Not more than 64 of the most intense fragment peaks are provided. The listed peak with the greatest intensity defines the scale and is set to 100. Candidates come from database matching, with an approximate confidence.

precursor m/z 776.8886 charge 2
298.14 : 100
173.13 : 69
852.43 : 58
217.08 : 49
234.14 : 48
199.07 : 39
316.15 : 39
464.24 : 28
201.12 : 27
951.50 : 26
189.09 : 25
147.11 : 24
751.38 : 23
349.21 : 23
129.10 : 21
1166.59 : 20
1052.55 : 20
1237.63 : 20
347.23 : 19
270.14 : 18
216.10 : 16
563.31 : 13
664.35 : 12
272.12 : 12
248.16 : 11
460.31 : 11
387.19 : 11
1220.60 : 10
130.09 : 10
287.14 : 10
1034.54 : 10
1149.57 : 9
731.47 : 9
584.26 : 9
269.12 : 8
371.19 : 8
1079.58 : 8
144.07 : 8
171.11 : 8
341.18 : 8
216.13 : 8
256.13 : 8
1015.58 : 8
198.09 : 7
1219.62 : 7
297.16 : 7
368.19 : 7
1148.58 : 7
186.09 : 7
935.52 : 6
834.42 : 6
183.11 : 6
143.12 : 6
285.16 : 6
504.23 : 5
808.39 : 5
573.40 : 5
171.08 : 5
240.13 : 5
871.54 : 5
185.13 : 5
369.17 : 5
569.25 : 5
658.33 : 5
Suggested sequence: DTVANTVTSTVDTTK
Posterior probability: 0.99
Monoisotopic mass: 1551.7628 Da
Error: -0.1 ppm
Intensity explained: 77%
Order not fixed by the main ion series: D1-T2
Matched peaks: 129.10 = y1-H2O, 130.09 = y1-NH3, 143.12 = int(VA-CO), 147.11 = y1, 171.11 = int(VA), 173.13 = int(TV-CO), 183.11 = int(TV-H2O), 186.09 = int(AN), 189.09 = a2, 198.09 = int(NT-H2O), 199.07 = b2-H2O, 201.12 = int(TV), 216.10 = int(NT), 217.08 = b2, 248.16 = y2, 269.12 = int(ANT-H2O), 285.16 = int(VAN), 287.14 = int(ANT), 298.14 = b3-H2O, 316.15 = b3, 349.21 = y3, 369.17 = b4-H2O, 387.19 = b4, 464.24 = y4, 563.31 = y5, 584.26 = b6-H2O, 664.35 = y6, 751.38 = y7, 834.42 = y8-H2O, 852.43 = y8, 951.50 = y9, 1034.54 = y10-H2O, 1052.55 = y10, 1148.58 = y11-H2O, 1149.57 = y11-NH3, 1166.59 = y11, 1219.62 = y12-H2O, 1220.60 = y12-NH3, 1237.63 = y12

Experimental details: Species listed for the study: Spodoptera frugiperda and Trichoplusia ni. Sample conditions: strain: Sf21; material: cells; extract: tryptic peptides, high pH reversed-phase prefractionated; method: MaxQuant Andromeda peak list, HCD FTMS. Protease: trypsin. Where isotope peaks gave a fragment's charge, it was converted to its singly charged m/z.